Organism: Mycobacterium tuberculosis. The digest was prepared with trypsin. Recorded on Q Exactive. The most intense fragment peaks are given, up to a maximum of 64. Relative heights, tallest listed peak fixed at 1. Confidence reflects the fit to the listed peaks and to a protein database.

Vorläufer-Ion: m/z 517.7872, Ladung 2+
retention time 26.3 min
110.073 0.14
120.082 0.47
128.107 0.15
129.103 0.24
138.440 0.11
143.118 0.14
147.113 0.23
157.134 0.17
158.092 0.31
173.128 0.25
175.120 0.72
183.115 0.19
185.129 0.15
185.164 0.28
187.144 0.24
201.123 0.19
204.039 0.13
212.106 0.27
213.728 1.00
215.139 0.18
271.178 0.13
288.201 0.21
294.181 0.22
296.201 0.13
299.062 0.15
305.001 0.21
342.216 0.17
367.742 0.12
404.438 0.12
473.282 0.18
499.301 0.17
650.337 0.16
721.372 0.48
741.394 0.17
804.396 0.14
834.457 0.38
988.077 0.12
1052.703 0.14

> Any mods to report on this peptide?
Yes, specifically carbamidomethylation on C6.

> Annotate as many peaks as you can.
m/z 158.092: y1-NH3
m/z 173.128: a2
m/z 175.120: y1
m/z 183.115: b2-H2O
m/z 201.123: b2
m/z 271.178: y2-NH3
m/z 288.201: y2
m/z 296.201: b3-H2O
m/z 650.337: y5
m/z 721.372: y6
m/z 834.457: y7

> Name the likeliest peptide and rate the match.
#1 VTLATC[Carbamidomethyl]TLR (99%)

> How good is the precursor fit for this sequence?
+0.8 ppm, based on a calculated m/z of 517.7868.